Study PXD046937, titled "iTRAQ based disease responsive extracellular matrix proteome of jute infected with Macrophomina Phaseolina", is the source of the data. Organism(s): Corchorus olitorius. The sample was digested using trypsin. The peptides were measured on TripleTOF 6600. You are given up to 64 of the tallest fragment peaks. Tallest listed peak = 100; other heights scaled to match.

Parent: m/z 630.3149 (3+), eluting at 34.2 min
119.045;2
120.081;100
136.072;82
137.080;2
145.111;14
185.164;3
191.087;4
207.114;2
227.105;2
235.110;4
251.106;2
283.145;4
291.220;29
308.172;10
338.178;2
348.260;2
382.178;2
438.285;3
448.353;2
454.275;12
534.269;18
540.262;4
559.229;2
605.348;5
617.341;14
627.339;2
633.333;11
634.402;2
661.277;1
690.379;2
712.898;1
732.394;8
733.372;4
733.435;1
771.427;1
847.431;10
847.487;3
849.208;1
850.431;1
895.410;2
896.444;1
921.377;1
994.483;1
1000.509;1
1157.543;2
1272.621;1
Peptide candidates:
* (itraq4)-YPEVVDFYDYYK(itraq4) (confidence 0.99)
Calculated mass: 1887.9175 Da | Mass error: +2.9 ppm | Share of listed intensity explained: 63% | Backbone bonds with an ion: 10 of 11 | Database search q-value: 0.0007 | From protein: glutamate synthase (ferredoxin) (COLO4_36598, A0A1R3G7J0) | Order taken from the database: P2-E3
Peak assignments: y1 291.220 | y2 454.275 | y3 617.341 | y5 895.410 | b1 308.172 | b3 534.269 | b4 633.333 | b5 732.394 | b6 847.431 | b7 994.483 | b8 1157.543 | b9 1272.621 | a4 605.348 | internal-PE 227.105 | internal-PEVVD 540.262 | imm F 120.081 | whole tag 145.111